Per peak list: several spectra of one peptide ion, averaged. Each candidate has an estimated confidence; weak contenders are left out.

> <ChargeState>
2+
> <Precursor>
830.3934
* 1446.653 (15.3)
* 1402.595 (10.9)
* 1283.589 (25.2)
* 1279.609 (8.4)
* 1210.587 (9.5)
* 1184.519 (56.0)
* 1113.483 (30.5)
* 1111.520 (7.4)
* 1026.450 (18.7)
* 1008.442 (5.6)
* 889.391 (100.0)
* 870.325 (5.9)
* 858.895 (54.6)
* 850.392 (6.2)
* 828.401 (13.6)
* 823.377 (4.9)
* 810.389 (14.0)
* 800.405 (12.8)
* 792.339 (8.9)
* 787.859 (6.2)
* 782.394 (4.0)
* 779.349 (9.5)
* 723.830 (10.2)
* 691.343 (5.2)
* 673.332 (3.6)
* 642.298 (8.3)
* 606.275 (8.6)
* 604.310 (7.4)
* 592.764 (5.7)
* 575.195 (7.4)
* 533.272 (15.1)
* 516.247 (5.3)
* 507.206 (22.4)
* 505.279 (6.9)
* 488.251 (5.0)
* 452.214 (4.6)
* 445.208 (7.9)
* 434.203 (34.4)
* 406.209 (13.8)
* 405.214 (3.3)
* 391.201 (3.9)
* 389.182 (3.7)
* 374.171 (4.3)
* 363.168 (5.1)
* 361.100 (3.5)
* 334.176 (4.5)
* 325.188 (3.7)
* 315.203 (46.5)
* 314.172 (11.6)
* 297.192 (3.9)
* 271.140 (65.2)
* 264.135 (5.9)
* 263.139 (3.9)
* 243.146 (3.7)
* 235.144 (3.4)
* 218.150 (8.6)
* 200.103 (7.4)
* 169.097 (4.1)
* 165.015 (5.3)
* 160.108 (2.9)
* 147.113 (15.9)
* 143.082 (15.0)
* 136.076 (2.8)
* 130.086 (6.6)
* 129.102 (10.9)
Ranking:
1) AAQYVASHPGEVC[Dioxidation]PAK (0.99)
Elemental formula: C71H110N20O24S
Monoisotopic mass: 1658.7723 Da
Protein: Alkyl hydroperoxide reductase C (ahpC, P0AE08)
Taxon: Escherichia coli
Order taken from the database: P9-E11
Peak annotations: b3 at 271.140, y3 at 315.203, b4 at 434.203, y1 at 147.113, b5 at 533.272, b2 at 143.082, b8-H2O at 810.389, a4 at 406.209, b8 at 828.401, a8 at 800.405, y1-H2O at 129.102, b12 at 1210.587, y2 at 218.150, b11 at 1111.520, b6 at 604.310, a5 at 505.279, y1-NH3 at 130.086, b5-NH3 at 516.247, b7 at 691.343, int AQY at 363.168, int YVA at 334.176, y3-H2O at 297.192, int QYV at 391.201, a3 at 243.146, b7-H2O at 673.332, imm. Y at 136.076

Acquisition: Sample: Escherichia coli. Fragmentation was carried out by HCD.